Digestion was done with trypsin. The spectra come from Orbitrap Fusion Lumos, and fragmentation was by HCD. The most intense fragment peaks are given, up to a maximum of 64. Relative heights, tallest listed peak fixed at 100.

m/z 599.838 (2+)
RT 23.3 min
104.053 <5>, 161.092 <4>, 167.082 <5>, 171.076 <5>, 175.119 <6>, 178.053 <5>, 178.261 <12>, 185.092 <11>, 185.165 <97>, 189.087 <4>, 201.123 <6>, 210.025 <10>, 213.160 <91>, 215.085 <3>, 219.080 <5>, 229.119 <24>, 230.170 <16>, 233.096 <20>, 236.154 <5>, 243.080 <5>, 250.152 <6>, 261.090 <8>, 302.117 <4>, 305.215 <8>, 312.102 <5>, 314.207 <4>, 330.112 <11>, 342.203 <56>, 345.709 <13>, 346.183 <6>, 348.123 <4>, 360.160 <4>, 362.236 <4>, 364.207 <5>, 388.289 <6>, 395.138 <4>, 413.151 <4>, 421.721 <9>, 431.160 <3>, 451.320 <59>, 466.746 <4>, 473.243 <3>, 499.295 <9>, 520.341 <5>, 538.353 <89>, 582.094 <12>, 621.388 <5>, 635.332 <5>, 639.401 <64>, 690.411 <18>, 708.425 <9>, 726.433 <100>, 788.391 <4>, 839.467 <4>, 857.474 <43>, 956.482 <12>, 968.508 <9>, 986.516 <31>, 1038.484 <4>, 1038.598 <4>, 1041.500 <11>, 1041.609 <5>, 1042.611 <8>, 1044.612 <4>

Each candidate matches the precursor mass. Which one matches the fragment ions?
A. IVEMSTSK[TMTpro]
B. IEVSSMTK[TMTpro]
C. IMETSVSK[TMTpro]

Answer: A
The number of matched b and y ions is 9 for A, 3 for B and 2 for C.

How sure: firm
Fragment matches:
| m/z | ion |
|---|---|
| 104.053 | immonium M |
| 161.092 | int. ST-CO |
| 171.076 | int. ST-H2O |
| 185.165 | a2 |
| 189.087 | int. ST |
| 201.123 | int. VE-CO |
| 213.160 | b2 |
| 219.080 | int. MS |
| 229.119 | int. VE |
| 233.096 | int. EM-CO |
| 243.080 | int. EM-H2O |
| 261.090 | int. EM |
| 305.215 | cleaved tag |
| 314.207 | a3 |
| 330.112 | int. EMS-H2O |
| 342.203 | b3 |
| 348.123 | int. EMS |
| 360.160 | int. VEM |
| 451.320 | y1 |
| 473.243 | b4 |
| 520.341 | y2-H2O |
| 538.353 | y2 |
| 621.388 | y3-H2O |
| 639.401 | y3 |
| 708.425 | y4-H2O |
| 726.433 | y4 |
| 839.467 | y5-H2O |
| 857.474 | y5 |
| 968.508 | y6-H2O |
| 986.516 | y6 |